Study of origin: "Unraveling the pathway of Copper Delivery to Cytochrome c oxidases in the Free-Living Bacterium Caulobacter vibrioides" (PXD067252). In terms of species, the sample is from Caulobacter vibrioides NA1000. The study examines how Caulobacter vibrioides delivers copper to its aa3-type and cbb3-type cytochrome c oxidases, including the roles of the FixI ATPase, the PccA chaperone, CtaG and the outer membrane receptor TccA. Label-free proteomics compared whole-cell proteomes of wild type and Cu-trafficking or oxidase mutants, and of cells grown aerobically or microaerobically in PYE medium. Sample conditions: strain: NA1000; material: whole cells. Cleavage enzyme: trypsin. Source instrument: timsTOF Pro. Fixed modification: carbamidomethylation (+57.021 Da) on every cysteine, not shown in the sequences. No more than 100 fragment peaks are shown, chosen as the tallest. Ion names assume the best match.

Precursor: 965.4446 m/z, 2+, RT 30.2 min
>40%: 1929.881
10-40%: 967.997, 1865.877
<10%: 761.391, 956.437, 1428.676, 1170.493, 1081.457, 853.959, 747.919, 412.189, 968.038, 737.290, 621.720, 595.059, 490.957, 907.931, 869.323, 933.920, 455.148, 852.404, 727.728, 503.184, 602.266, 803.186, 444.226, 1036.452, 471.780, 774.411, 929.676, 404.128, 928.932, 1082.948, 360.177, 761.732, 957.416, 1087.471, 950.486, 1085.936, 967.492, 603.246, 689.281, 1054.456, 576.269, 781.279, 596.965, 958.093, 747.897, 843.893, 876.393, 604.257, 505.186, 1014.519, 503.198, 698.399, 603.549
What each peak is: y6+ at 761.391, y14++ at 843.893, y16++ +GA at 907.931, b4+ at 404.128, b5+ +V at 503.198, b6+ +V at 602.266, b8+ +IH at 852.404, b10+ +SD at 1054.456, b10-H2O+ at 1036.452, precursor-H2O++ at 956.437, precursor+ at 1929.881
Leading candidate: N[Deamidated]GACVVIHSDDPIM[Oxidation]TQR 80%
Observed mass: 1928.875 Da